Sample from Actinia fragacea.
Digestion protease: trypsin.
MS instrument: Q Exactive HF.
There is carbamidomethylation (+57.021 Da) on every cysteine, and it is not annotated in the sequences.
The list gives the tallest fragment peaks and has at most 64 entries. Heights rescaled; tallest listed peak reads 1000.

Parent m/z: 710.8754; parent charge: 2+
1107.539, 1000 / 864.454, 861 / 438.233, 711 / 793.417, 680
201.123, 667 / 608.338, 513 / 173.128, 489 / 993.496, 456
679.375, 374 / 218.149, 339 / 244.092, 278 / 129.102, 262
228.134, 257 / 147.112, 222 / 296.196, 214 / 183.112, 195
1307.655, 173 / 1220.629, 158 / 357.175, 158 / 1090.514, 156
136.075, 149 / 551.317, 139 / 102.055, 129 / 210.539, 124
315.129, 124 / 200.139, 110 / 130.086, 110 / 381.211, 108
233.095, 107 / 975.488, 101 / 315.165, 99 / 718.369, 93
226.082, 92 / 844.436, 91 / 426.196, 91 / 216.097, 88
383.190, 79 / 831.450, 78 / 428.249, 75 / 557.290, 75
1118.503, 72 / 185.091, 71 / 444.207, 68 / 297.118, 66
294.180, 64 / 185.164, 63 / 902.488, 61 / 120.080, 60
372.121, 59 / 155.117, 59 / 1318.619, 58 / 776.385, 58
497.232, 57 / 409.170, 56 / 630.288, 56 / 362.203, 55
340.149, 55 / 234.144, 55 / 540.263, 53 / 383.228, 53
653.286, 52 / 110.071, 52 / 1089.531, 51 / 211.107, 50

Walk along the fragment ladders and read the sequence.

The neutral mass calculated from the precursor m/z 710.8754 and charge 2+ is 1419.736 Da.

y series, reading in from the C-terminus, initial value water plus a proton (19.018):
y1 147.112: +128.094 = K
y2 218.149: +71.037 = A
y3 381.211: +163.062 = Y
y4 438.233: +57.022 = G
y5 551.317: +113.084 = L/I
y6 608.338: +57.021 = G
y7 679.375: +71.037 = A
y8 793.417: +114.042 = N
y9 864.454: +71.037 = A
y10 993.496: +129.042 = E
y11 1107.539: +114.043 = N
y12 1220.629: +113.090 = L/I
y13 1307.655: +87.026 = S
How far from the last y ion to MH+? 113.09 = L/I

Reading from the N-terminal end, the b series starts at a proton (1.007):
b2 201.123: +200.116 = maybe L/I + S, or T + V; order not shown
b4 428.249: +227.126 = maybe A + R, or L/I + N, or Q + V; order not shown
b5 557.290: +129.041 = E

The assignment is LSINEANAGIGYAK, and calculation gives its mass as 1419.736 Da. The mass differences alone cannot distinguish L from I.

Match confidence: almost certain, 99%
Fragment assignments:
1107.539 y11
864.454 y9
438.233 y4
793.417 y8
201.123 b2
608.338 y6
173.128 a2
993.496 y10
679.375 y7
218.149 y2
244.092 int NE
129.102 y1-H2O
228.134 int IN
147.112 y1
296.196 b3-H2O
183.112 b2-H2O
1307.655 y13
1220.629 y12
357.175 int INE
1090.514 y11-NH3
136.075 Y immonium
551.317 y5
102.055 E immonium
315.129 int NEA
200.139 y2-H2O
130.086 y1-NH3
381.211 y3
975.488 y10-H2O
315.165 int SIN
226.082 int NE-H2O
216.097 int NE-CO
428.249 b4
557.290 b5
444.207 int SINE
297.118 int NEA-H2O
776.385 y8-NH3
540.263 b5-NH3
1089.531 y11-H2O
Probably co-isolated: EMEEALNELQSK [z=2] - y2 234.144, y3 362.203, y6 718.369, y7 831.450, y8 902.488